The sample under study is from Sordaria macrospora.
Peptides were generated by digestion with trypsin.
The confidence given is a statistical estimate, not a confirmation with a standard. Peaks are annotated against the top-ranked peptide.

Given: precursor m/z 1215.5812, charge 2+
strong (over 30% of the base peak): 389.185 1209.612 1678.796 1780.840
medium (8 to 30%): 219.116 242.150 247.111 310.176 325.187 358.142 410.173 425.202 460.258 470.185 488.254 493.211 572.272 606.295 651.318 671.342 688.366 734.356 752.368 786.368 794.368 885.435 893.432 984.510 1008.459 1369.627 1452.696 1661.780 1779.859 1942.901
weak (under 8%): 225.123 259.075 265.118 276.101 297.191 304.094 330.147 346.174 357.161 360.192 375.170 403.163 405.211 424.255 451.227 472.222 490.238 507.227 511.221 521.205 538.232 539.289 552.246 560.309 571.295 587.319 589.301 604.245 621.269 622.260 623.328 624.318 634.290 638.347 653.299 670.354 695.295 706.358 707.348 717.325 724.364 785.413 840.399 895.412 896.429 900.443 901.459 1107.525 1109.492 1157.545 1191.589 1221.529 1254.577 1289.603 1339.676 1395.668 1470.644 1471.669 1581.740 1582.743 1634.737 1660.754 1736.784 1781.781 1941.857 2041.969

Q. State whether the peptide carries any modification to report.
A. Yes, specifically oxidation on M3.

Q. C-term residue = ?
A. Residue: lysine (K).

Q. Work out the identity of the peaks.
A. 310.176 -> y2 +YK; 425.202 -> y3 +D; 572.272 -> y4 +F; 671.342 -> y5 +V; 786.368 -> y6 +D; 885.435 -> y7 +V; 984.510 -> y8 +V; 1209.612 -> y10 +PQ; 1395.668 -> y12 +GE; 1452.696 -> y13 +G; 1581.740 -> y14 +E; 1678.796 -> y15 +P; 1779.859 -> y16 +T; 1942.901 -> y17 +Y; 2041.969 -> y18 +V; 242.150 -> b2 +LQ; 389.185 -> b3 +M(+15.99); 488.254 -> b4 +V; 651.318 -> b5 +Y; 752.368 -> b6 +T; 1221.529 -> b11; 1191.589 -> y10-18; 1661.780 -> y15-17; 225.123 -> b2-17; 325.187 -> b3-64; 424.255 -> b4-64; 587.319 -> b5-64; 634.290 -> b5-17; 688.366 -> b6-64; 734.356 -> b6-18; 785.413 -> b7-64; 1157.545 -> b11-64; 460.258 -> a4; 219.116 -> int. M(+15.99)V-28; 247.111 -> int. M(+15.99)V; 265.118 -> int. YT; 276.101 -> int. QM(+15.99); 375.170 -> int. QM(+15.99)V; 410.173 -> int. M(+15.99)VY; 470.185 -> int. PEGGE; 511.221 -> int. M(+15.99)VYT; 538.232 -> int. QM(+15.99)VY; 638.347 -> int. PQVVDV; 1582.743 -> y14 13C

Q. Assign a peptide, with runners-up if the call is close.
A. LQM(+15.99)VYTPEGGEPQVVDVFDYK
Confidence in the match: 99%

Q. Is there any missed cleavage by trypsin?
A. There are none.

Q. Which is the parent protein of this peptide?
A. Isocitrate dehydrogenase [NADP] (SMACR_06282, A0A8S8ZWI8), residues 204 to 224.

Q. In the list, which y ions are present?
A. y2, y3, y4, y5, y6, y7, y8, y10, y12, y13, y14, y15, y16, y17 and y18.